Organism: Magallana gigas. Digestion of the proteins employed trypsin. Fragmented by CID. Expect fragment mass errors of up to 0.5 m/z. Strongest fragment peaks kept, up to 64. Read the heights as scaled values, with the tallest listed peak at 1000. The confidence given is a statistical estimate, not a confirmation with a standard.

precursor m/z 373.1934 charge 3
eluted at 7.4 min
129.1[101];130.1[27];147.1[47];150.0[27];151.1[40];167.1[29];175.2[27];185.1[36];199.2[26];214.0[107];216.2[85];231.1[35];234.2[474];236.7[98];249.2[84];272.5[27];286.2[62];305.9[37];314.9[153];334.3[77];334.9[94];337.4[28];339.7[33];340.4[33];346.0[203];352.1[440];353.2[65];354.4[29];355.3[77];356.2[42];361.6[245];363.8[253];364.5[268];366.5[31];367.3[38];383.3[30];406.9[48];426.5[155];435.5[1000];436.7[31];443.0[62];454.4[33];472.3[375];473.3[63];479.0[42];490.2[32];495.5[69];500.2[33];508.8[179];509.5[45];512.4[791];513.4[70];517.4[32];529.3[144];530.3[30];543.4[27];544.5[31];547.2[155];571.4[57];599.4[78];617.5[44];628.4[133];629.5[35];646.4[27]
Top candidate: TM[Oxidation]GALGVTHSK
P(correct): 99%
Precursor error: -1.2 ppm
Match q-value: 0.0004
Precursor neutral mass: 1116.558 Da
Order not fixed by the main ion series: G3-L5, T8-H9
Matched peaks: 129.1: y1-H2O+; 147.1: y1+; 216.2: y2-H2O+; 231.1: b2-H2O+; 234.2: y2+; 236.7: y4++ or b5-H2O++; 249.2: b2+; 286.2: y5++; 314.9: y6++ or b7-H2O++; 426.5: y9-H2O++; 435.5: y9++; 472.3: y4+; 473.3: y4+ iso1; 508.8: y10++; 529.3: b6-H2O+; 530.3: b6-H2O+ iso1; 547.2: b6+; 571.4: y5+; 628.4: y6+; 629.5: y6+ iso1; 646.4: b7+